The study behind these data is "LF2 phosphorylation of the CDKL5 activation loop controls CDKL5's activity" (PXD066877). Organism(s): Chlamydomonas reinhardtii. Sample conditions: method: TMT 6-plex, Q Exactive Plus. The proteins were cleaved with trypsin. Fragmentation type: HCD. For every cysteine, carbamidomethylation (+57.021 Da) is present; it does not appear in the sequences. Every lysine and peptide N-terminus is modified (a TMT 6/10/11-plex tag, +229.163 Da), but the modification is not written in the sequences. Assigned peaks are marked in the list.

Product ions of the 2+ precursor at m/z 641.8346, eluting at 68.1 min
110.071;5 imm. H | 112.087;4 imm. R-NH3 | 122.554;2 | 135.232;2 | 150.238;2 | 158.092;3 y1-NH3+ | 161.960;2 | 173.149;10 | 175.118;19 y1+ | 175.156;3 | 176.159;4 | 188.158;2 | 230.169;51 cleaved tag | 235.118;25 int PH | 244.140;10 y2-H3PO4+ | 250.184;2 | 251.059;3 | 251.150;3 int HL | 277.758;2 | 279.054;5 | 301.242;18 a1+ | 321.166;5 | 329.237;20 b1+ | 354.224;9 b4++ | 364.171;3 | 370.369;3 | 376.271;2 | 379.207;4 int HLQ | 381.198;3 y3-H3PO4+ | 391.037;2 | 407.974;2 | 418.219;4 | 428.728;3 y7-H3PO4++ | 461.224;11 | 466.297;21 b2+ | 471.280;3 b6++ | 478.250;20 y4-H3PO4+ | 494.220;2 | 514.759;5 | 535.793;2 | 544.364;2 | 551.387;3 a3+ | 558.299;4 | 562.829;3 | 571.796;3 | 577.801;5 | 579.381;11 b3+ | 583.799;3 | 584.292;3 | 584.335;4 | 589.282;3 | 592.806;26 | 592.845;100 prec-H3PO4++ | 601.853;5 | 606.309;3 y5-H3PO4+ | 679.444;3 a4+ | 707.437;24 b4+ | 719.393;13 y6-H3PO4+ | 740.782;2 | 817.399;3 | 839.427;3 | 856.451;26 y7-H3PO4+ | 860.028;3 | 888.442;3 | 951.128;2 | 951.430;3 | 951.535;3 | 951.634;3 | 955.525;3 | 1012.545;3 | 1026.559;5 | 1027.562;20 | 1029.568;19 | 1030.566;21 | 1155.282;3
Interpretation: VHLQPHS[Phospho]R
Est. probability: 0.99
Chemical formula: C50[13C]4H89N17[15N]O16P
Precursor error: +0.0 ppm
Intensity explained: 63%
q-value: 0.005
Protein match: Uncharacterized protein (CHLRE_07g350350v5, A8IU61)